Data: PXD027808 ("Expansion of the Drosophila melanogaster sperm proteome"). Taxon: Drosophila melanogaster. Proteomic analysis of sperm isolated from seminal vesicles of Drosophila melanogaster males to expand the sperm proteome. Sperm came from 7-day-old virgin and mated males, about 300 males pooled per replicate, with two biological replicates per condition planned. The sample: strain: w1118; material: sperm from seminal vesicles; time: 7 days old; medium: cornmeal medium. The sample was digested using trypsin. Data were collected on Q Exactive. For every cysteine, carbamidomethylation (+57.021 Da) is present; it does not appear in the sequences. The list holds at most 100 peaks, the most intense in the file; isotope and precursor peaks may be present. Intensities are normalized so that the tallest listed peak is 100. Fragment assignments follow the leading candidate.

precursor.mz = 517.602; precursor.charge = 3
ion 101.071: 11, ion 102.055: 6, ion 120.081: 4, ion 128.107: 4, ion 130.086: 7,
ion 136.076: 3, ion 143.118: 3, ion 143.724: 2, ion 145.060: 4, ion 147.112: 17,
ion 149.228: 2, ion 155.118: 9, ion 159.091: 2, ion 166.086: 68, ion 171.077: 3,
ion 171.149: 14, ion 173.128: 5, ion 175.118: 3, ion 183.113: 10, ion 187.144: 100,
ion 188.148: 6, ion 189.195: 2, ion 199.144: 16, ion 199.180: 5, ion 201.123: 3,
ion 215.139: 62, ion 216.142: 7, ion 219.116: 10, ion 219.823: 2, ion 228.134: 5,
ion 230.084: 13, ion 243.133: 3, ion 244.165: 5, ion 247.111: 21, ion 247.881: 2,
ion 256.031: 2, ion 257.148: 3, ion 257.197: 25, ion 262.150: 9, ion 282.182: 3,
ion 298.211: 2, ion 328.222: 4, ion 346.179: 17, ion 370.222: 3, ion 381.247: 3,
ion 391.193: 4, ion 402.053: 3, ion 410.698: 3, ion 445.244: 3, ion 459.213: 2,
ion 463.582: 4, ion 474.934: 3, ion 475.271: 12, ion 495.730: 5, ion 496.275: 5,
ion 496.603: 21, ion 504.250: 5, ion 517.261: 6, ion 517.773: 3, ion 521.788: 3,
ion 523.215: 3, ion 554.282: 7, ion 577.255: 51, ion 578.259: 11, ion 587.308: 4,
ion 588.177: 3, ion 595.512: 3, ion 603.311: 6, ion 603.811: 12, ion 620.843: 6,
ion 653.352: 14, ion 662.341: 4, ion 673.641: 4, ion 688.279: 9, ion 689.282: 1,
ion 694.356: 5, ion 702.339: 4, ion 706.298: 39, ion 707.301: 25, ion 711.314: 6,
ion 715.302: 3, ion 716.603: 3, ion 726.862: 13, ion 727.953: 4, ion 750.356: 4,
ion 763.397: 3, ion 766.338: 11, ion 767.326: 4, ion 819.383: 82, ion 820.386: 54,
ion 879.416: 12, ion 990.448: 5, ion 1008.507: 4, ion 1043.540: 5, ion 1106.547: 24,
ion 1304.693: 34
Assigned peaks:
y1 +K	147.112
y4 +M[Oxidation]ND	523.215
y6 +DK	766.338
y7 +I	879.416
y8^2+ +Q	504.250
y9 +V	1106.547
y10^2+ +V	603.311
y11 +V	1304.693
b2 +VM[Oxidation]	247.111
b3 +V	346.179
b4 +V	445.244
y1-NH3	130.086
y6-CH4SO	702.339
y8-NH3	990.448
y8-NH3^2+	495.730
b2-CH4SO	183.113
b3-CH4SO	282.182
b4-CH4SO	381.247
a2	219.116
imm Q	101.071
Ranked matches:
- VM[Oxidation]VVVQIDKM[Oxidation]NDK - 0.99
Modifications: oxidation on M2 and oxidation on M10 | Elemental formula: C65H115N17O22S2 | Monoisotopic mass: 1549.7844 Da | Matched intensity: 20% | Bond coverage: 8 of 12 | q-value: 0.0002 | Source protein: Dynein axonemal heavy chain 7 (Dhc36C, A0A6H2EJG3) | Species: Drosophila melanogaster | Observed mass: 1549.784 Da